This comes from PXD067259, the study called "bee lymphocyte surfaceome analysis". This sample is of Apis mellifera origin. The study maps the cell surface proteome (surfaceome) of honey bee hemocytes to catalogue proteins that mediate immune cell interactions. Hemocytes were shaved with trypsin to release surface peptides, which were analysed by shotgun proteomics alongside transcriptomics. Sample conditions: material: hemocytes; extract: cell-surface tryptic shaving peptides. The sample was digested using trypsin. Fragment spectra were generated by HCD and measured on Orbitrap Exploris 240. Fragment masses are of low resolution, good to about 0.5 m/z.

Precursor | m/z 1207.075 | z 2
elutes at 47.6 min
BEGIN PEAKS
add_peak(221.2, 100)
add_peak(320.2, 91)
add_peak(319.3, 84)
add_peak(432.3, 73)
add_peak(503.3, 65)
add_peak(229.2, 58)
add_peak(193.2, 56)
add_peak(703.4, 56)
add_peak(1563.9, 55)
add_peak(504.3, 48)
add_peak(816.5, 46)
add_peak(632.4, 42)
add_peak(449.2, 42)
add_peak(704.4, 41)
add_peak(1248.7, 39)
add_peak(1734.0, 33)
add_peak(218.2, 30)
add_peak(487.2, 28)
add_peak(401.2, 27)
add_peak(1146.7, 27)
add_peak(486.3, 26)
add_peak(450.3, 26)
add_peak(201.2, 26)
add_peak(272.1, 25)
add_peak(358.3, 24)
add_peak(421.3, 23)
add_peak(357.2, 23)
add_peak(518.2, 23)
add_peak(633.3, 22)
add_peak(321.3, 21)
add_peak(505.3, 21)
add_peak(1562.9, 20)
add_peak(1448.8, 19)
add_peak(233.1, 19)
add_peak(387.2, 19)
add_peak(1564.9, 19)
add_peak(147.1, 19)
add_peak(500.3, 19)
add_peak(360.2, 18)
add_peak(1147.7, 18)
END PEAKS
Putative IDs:
1. GYVEMTGIDAETSQDIAEAITAK [99%]
Chemical formula: C102H165N25O40S
Theoretical neutral mass: 2412.1366 Da
Share of listed intensity explained: 59%
Cleavages seen: 13 of 22
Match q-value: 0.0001
Protein match: Cytokine-like nuclear factor N-PAC (LOC550663, A0A7M7TFK2)
Taxon: Apis mellifera
Measured neutral mass: 2412.135 Da
Order not fixed by the main ion series: G1-Y2, M5-I8, D9-T12, S13-D15
Marked peaks:
BEGIN PEAKS
add_peak(221.2, 100) <b2>
add_peak(320.2, 91) <b3>
add_peak(319.3, 84) <y3>
add_peak(432.3, 73) <y4>
add_peak(503.3, 65) <y5>
add_peak(229.2, 58) <unknown>
add_peak(193.2, 56) <a2>
add_peak(703.4, 56) <y7>
add_peak(1563.9, 55) <unknown>
add_peak(504.3, 48) <unknown>
add_peak(816.5, 46) <y8>
add_peak(632.4, 42) <y6>
add_peak(449.2, 42) <b4>
add_peak(704.4, 41) <unknown>
add_peak(1248.7, 39) <unknown>
add_peak(1734.0, 33) <unknown>
add_peak(218.2, 30) <y2>
add_peak(487.2, 28) <unknown>
add_peak(401.2, 27) <unknown>
add_peak(1146.7, 27) <y11>
add_peak(486.3, 26) <y5-NH3>
add_peak(450.3, 26) <unknown>
add_peak(201.2, 26) <y2-NH3>
add_peak(272.1, 25) <unknown>
add_peak(358.3, 24) <unknown>
add_peak(421.3, 23) <a4>
add_peak(357.2, 23) <unknown>
add_peak(518.2, 23) <unknown>
add_peak(633.3, 22) <y6 isotope>
add_peak(321.3, 21) <unknown>
add_peak(505.3, 21) <unknown>
add_peak(1562.9, 20) <y15>
add_peak(1448.8, 19) <unknown>
add_peak(233.1, 19) <unknown>
add_peak(387.2, 19) <unknown>
add_peak(1564.9, 19) <unknown>
add_peak(147.1, 19) <y1>
add_peak(500.3, 19) <unknown>
add_peak(360.2, 18) <unknown>
add_peak(1147.7, 18) <y11 isotope>
END PEAKS